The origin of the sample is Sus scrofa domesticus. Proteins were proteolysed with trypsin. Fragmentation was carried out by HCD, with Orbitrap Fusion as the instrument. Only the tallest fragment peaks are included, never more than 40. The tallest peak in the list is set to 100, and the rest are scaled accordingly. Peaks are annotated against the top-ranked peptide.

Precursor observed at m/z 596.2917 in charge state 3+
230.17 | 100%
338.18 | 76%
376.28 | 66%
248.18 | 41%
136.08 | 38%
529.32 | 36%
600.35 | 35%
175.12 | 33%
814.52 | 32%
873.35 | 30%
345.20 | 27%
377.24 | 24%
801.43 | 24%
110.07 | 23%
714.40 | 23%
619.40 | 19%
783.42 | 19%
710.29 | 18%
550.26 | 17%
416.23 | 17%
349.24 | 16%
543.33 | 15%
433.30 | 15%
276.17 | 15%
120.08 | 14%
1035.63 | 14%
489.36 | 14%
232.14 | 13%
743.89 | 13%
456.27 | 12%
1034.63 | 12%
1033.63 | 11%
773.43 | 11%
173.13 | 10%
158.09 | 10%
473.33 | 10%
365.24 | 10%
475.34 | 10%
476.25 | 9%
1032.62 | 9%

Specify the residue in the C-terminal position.
It is arginine (R).

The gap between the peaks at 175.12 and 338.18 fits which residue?
The observed gap, 163.06, agrees with the residue mass of tyrosine (Y), 163.06.

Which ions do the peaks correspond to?
136.08: imm Y | 158.09: y1-NH3 | 175.12: y1 | 230.17: intact tag | 338.18: y2 | 345.20: b1 | 416.23: b2 | 529.32: b3 | 550.26: y4 | 600.35: b4 | 710.29: y5 | 714.40: b5 | 773.43: a6 | 783.42: b6-H2O | 801.43: b6 | 873.35: y6

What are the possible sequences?
#1 (+229.16)-N(+0.98)ALANSLYC(+57.02)PDYR (0.99)